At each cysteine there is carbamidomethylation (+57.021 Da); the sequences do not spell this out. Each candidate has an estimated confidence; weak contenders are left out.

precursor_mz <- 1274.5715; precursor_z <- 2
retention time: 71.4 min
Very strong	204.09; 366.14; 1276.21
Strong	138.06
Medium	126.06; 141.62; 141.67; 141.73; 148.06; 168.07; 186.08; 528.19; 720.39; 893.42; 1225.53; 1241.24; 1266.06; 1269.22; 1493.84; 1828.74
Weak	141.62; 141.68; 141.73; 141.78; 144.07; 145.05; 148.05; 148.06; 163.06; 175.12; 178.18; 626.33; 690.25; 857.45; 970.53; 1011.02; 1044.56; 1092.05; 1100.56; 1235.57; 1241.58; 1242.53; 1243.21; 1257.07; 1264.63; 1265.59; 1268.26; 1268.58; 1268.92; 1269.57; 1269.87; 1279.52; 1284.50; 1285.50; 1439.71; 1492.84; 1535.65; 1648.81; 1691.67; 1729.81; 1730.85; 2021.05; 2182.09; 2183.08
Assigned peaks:
175.12,y1+ +R
720.39,y6+
857.45,y7+ +H
970.53,y8+ +L
1264.63,y10+ +MY
1284.50,b13+
1691.67,b16+ +MYL
1828.74,b17+ +H
1266.06,parent-NH3++
1285.50,b13+ 13C
Top candidate: GSSTFQSEGSNSDMYLHPVAMFR (60%) or other (40%)
Neutral mass: 2547.128 Da

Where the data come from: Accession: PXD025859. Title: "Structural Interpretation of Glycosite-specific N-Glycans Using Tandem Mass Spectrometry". The sample: organism: Mus musculus; material: brain; treatment: sialidase. Cleavage enzyme: trypsin. Spectra from Orbitrap Fusion Lumos, fragmentation method HCD.